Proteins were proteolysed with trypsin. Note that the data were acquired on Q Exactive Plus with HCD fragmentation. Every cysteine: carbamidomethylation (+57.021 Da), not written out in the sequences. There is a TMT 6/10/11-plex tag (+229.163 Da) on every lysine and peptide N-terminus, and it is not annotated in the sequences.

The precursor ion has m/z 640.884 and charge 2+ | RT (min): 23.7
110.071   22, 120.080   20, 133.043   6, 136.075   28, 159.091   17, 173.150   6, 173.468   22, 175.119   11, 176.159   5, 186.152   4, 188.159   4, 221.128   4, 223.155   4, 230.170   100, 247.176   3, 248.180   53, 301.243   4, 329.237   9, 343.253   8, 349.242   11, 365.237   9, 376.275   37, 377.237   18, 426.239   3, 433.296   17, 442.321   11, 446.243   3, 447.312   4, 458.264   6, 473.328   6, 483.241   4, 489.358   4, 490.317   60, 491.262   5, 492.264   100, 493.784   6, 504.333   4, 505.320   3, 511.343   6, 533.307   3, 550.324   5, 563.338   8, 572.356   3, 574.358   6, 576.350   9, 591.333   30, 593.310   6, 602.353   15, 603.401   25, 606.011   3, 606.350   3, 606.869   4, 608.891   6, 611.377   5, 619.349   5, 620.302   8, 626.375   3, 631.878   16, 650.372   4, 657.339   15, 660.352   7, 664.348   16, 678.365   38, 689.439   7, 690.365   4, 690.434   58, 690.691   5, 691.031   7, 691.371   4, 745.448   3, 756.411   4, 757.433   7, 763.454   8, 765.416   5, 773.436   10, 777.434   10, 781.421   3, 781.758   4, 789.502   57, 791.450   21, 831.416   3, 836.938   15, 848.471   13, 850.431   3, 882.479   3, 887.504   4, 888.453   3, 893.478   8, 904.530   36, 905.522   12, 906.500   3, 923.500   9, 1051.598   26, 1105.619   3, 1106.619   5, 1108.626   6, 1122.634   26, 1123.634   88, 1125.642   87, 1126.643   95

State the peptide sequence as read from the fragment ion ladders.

The uncharged mass of the precursor at m/z 640.884 (2+) is 1279.753 Da.

From the C-terminus, the y series, with water plus one proton (19.018) as its origin:
y1 376.275: +357.257 = K(+229.16)
y2 433.296: +57.021 = G
y3 490.317: +57.021 = G
y4 603.401: +113.084 = L/I
y5 690.434: +87.033 = S
y6 789.502: +99.068 = V
y7 904.530: +115.028 = D
Delta mass, final y ion to intact peptide (MH+): 376.23 = F with the terminal +229.16

Reading from the N-terminal end, the b series starts at a proton (1.007):
b1 377.237: +376.230 = F with the terminal +229.16
b2 492.264: +115.027 = D
b3 591.333: +99.069 = V
b4 678.365: +87.032 = S
b5 791.450: +113.085 = L/I
b6 848.471: +57.021 = G
Remaining mass between the last b ion and MH+ - H2O: 414.28 = maybe G + K(+229.16); order not shown

So the match is FDVSIGGK, and its mass works out to 1279.754 Da. The ladders do not distinguish L from I.

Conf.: 0.99
Fragment assignments: 120.080 is imm(F) | 230.170 is whole tag | 349.242 is a1+ | 376.275 is y1+ | 377.237 is b1+ | 433.296 is y2+ | 490.317 is y3+ | 492.264 is b2+ | 563.338 is a3+ | 591.333 is b3+ | 603.401 is y4+ | 631.878 is precursor-H2O++ | 650.372 is a4+ | 660.352 is b4-H2O+ | 678.365 is b4+ | 690.434 is y5+ | 763.454 is a5+ | 773.436 is b5-H2O+ | 789.502 is y6+ | 791.450 is b5+ | 848.471 is b6+ | 887.504 is y7-NH3+ | 904.530 is y7+